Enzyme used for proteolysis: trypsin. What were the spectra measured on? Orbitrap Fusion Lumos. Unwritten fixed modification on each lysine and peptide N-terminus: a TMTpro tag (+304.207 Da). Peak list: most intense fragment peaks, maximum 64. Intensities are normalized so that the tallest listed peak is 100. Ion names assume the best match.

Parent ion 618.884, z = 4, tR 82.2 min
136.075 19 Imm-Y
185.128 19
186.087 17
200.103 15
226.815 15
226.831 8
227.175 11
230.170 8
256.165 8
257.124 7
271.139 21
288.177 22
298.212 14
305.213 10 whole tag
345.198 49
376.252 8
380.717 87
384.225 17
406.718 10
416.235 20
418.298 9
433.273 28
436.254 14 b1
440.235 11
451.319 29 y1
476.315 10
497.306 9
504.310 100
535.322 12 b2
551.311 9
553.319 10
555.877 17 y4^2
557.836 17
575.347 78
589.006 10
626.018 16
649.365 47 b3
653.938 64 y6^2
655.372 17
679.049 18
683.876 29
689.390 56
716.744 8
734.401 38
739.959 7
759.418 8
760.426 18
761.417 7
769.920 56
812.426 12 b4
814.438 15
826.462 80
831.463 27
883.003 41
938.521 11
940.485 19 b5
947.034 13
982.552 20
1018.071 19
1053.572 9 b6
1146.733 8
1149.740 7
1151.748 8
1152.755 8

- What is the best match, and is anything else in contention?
  MVNYQLIPVNLKK
Assignment confidence: 99%
Probable co-eluting peptide: AGAANAALLAAQILATHDKELHQR, charge 5, m/z 619.16; its peaks: b2 (433.27), y3 (440.24), b3 (504.31), y4 (553.32), b4 (575.35), b5 (689.39), b6 (760.43), b7 (831.46)